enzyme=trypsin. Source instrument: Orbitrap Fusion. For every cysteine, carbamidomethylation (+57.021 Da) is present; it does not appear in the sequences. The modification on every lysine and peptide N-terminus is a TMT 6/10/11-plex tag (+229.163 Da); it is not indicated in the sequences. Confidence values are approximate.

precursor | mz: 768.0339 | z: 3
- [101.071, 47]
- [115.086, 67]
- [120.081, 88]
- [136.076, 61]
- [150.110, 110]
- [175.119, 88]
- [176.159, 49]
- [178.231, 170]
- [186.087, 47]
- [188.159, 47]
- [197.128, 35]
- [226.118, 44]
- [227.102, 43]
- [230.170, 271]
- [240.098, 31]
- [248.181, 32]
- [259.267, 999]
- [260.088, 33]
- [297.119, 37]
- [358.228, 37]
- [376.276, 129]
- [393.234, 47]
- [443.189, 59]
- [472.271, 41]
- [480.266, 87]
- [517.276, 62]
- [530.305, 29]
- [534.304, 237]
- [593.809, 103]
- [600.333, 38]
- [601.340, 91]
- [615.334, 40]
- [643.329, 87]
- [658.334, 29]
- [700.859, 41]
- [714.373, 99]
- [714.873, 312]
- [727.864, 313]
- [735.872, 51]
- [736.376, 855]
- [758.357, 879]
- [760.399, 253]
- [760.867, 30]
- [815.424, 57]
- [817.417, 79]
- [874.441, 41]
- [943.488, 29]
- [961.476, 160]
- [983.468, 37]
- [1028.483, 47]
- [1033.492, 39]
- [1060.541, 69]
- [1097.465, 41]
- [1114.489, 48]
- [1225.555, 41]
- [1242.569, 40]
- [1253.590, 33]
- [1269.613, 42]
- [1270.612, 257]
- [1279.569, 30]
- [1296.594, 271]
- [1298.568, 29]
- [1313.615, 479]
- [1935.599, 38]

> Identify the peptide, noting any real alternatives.
YSYDPQSGDVSNPEPVYR
P(correct): 99%

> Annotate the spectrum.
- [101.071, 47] [Q immonium]
- [115.086, 67] [none]
- [120.081, 88] [none]
- [136.076, 61] [Y immonium]
- [150.110, 110] [none]
- [175.119, 88] [y1]
- [176.159, 49] [none]
- [178.231, 170] [none]
- [186.087, 47] [none]
- [188.159, 47] [none]
- [197.128, 35] [none]
- [226.118, 44] [none]
- [227.102, 43] [none]
- [230.170, 271] [tag ion]
- [240.098, 31] [none]
- [248.181, 32] [none]
- [259.267, 999] [none]
- [260.088, 33] [int SGD]
- [297.119, 37] [none]
- [358.228, 37] [none]
- [376.276, 129] [none]
- [393.234, 47] [b1]
- [443.189, 59] [none]
- [472.271, 41] [none]
- [480.266, 87] [b2]
- [517.276, 62] [y4-NH3]
- [530.305, 29] [none]
- [534.304, 237] [y4]
- [593.809, 103] [none]
- [600.333, 38] [none]
- [601.340, 91] [none]
- [615.334, 40] [a3]
- [643.329, 87] [b3]
- [658.334, 29] [none]
- [700.859, 41] [none]
- [714.373, 99] [none]
- [714.873, 312] [none]
- [727.864, 313] [none]
- [735.872, 51] [none]
- [736.376, 855] [none]
- [758.357, 879] [b4]
- [760.399, 253] [y6]
- [760.867, 30] [none]
- [815.424, 57] [none]
- [817.417, 79] [none]
- [874.441, 41] [y7]
- [943.488, 29] [none]
- [961.476, 160] [y8]
- [983.468, 37] [b6]
- [1028.483, 47] [none]
- [1033.492, 39] [none]
- [1060.541, 69] [y9]
- [1097.465, 41] [none]
- [1114.489, 48] [none]
- [1225.555, 41] [none]
- [1242.569, 40] [none]
- [1253.590, 33] [none]
- [1269.613, 42] [none]
- [1270.612, 257] [none]
- [1279.569, 30] [none]
- [1296.594, 271] [none]
- [1298.568, 29] [none]
- [1313.615, 479] [none]
- [1935.599, 38] [none]

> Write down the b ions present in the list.
b1, b2, b3, b4 and b6.